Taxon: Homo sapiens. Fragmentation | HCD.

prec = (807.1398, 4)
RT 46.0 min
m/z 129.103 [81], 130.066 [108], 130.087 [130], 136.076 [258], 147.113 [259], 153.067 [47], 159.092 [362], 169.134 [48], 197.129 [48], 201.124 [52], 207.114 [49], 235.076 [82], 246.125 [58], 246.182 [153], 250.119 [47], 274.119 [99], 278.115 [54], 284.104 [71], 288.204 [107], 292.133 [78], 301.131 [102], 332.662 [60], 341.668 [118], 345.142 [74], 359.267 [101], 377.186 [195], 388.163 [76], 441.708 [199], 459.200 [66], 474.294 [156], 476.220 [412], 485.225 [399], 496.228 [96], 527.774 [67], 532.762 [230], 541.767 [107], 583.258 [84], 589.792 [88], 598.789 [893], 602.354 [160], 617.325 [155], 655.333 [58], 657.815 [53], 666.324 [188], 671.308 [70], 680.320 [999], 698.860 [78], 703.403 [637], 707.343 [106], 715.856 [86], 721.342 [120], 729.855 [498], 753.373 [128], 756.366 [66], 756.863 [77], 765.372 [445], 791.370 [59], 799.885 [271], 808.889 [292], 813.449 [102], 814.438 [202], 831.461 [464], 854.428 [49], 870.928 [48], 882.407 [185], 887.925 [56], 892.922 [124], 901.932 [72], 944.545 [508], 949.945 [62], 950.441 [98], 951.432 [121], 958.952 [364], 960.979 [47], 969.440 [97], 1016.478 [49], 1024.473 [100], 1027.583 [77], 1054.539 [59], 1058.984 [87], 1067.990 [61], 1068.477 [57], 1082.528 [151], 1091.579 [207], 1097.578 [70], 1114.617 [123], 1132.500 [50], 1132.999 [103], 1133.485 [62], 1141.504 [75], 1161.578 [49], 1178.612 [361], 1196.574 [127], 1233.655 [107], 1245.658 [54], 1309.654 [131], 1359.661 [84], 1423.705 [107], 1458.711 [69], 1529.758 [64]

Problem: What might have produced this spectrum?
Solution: SRDHSVAESLNYVASWNMSM[+15.9949]LQTQDLVK (firm, 99%)

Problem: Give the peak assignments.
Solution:
ion	m/z
y1	147.113
y2	246.182
y3	359.267
y4	474.294
y5	602.354
y6	703.403
y7	831.461
y8	944.545
y9	1091.579
y10	1178.612
y11	1309.654
y11^2+	655.333
y12	1423.705
b4	496.228
b5	583.258
b5^2+	292.133
b6^2+	341.668
b7	753.373
b7^2+	377.186
b8	882.407
b8^2+	441.708
b9	969.440
b9^2+	485.225
b10	1082.528
b10^2+	541.767
b11	1196.574
b11^2+	598.789
b12^2+	680.320
b13	1458.711
b13^2+	729.855
b14^2+	765.372
b15^2+	808.889
b16^2+	901.932
b17^2+	958.952
b18^2+	1024.473
b19^2+	1067.990
b20^2+	1141.504
y1-H2O	129.103
y1-NH3	130.087
y7-H2O	813.449
y7-NH3	814.438
y9-CH4SO	1027.583
y10-CH4SO	1114.617
y10-NH3	1161.578
y11-CH4SO	1245.658
b6-H2O^2+	332.662
b9-H2O	951.432
b9-H2O^2+	476.220
b10-H2O^2+	532.762
b13-NH3^2+	721.342
b14-H2O^2+	756.366
b14-NH3^2+	756.863
b15-H2O^2+	799.885
b16-H2O^2+	892.922
b17-H2O^2+	949.945
b17-NH3^2+	950.441
b19-H2O^2+	1058.984
b20-H2O^2+	1132.500
b20-NH3^2+	1132.999
a10	1054.539
int SL	201.124
int SM[+15.9949]	235.076
int SW-CO	246.125
int NY-CO	250.119
int SW	274.119
int NY	278.115
int WN	301.131
int TQD	345.142
int SWN	388.163
int ASWN	459.200
Y immonium	136.076
W immonium	159.092

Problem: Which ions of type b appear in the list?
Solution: b4, b5, b6, b7, b8, b9, b10, b11, b12, b13, b14, b15, b16, b17, b18, b19 and b20.

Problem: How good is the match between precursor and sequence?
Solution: We calculate m/z 807.1380, so the error is +2.2 ppm.